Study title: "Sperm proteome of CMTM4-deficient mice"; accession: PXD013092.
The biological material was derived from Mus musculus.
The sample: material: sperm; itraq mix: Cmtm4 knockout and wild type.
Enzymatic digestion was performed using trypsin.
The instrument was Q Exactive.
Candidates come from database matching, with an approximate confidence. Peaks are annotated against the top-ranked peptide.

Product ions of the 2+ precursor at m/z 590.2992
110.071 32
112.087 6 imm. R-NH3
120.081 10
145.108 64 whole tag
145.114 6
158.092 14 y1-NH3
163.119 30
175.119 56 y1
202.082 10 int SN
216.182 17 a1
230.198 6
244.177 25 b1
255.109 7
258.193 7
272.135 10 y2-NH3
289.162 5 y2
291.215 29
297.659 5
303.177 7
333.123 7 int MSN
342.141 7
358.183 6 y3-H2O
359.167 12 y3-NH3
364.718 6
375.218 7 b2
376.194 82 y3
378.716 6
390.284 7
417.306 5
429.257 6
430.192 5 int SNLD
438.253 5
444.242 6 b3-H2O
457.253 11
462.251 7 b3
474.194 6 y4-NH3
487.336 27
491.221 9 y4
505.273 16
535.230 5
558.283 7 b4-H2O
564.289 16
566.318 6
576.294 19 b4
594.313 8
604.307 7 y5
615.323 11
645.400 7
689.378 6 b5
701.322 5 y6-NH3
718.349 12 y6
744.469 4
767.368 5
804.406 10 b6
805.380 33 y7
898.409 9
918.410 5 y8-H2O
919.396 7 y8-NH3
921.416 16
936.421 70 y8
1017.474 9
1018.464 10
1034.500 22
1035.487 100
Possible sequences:
1. (+144.10)-VMSNLDSNR (99%)
Formula: C44[13C]3H82N15[15N]O17S; Calculated monoisotopic mass: 1178.5836 Da; Mass error: +0.2 ppm; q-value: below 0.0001